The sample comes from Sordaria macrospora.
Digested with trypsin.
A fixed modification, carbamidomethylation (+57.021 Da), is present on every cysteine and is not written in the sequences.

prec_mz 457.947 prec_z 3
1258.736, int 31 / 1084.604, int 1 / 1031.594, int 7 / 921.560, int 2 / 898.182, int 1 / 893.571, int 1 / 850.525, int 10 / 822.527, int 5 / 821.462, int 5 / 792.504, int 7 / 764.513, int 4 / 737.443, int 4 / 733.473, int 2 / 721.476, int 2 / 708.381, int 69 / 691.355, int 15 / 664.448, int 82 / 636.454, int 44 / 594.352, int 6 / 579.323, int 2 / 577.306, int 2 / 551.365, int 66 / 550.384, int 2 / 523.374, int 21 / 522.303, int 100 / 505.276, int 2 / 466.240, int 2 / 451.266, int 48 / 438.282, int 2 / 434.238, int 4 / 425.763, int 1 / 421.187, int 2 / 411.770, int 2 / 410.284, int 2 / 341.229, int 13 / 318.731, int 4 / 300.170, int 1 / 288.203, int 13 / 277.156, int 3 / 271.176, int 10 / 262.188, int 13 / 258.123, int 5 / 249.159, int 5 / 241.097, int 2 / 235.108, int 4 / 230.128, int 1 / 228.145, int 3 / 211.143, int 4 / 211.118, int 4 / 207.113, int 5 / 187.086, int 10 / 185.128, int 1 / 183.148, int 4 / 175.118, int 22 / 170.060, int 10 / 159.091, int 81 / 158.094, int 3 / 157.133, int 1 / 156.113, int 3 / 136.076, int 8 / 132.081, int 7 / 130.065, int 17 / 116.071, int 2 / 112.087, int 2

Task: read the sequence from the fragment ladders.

The precursor m/z of 457.947 at charge 3+ translates to a neutral mass of 1370.819 Da.

y ions: C-terminus first, starting mass water plus a proton (19.018):
y1 175.118: +156.100 = R
y2 288.203: +113.085 = L/I
y3 451.266: +163.063 = Y
y4 522.303: +71.037 = A
y5 708.381: +186.078 = W
y6 821.462: +113.081 = L/I
y8 1031.594: +210.132 = perhaps L/I + P (order unknown)
y10 1258.736: +227.142 = perhaps A + R, or L/I + N, or Q + V (order unknown)
Mass difference, last y ion to MH+: 113.09 = L/I

b series, read from the N-terminus, starting from a proton (1.007):
b2 185.128: +184.121 = perhaps A + L/I (order unknown)
b3 341.229: +156.101 = R
b4 438.282: +97.053 = P
b5 551.365: +113.083 = L/I
b6 664.448: +113.083 = L/I
b7 850.525: +186.077 = W
b8 921.560: +71.035 = A
Remainder from the last b ion to MH+ minus water: 432.26 = an unread stretch

Between the cleavages of b 185.128 and y 1258.736, by the precursor mass: 71.03 = A

The peptide IARPLLWAYIR is the match, with a theoretical mass of 1370.819 Da. Note that the steps do not separate L from I.

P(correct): 99%
Annotation:
- Imm-R-NH3, 112.087
- Imm-Y, 136.076
- a2, 157.133
- y1-NH3, 158.094
- Imm-W, 159.091
- y1, 175.118
- int PL-CO, 183.148
- b2, 185.128
- int AY-CO, 207.113
- int PL, 211.143
- int AR, 228.145
- int WA-CO, 230.128
- int AY, 235.108
- int YI-CO, 249.159
- int WA, 258.123
- y2-NH3, 271.176
- int YI, 277.156
- y2, 288.203
- int LW, 300.170
- b3, 341.229
- a4, 410.284
- int WAY, 421.187
- b7^2, 425.763
- y3-NH3, 434.238
- b4, 438.282
- y3, 451.266
- y4-NH3, 505.276
- y4, 522.303
- a5, 523.374
- b5, 551.365
- y9^2, 594.352
- a6, 636.454
- b6, 664.448
- y5-NH3, 691.355
- y5, 708.381
- y6, 821.462
- a7, 822.527
- b7, 850.525
- a8, 893.571
- b8, 921.560
- y8, 1031.594
- y10, 1258.736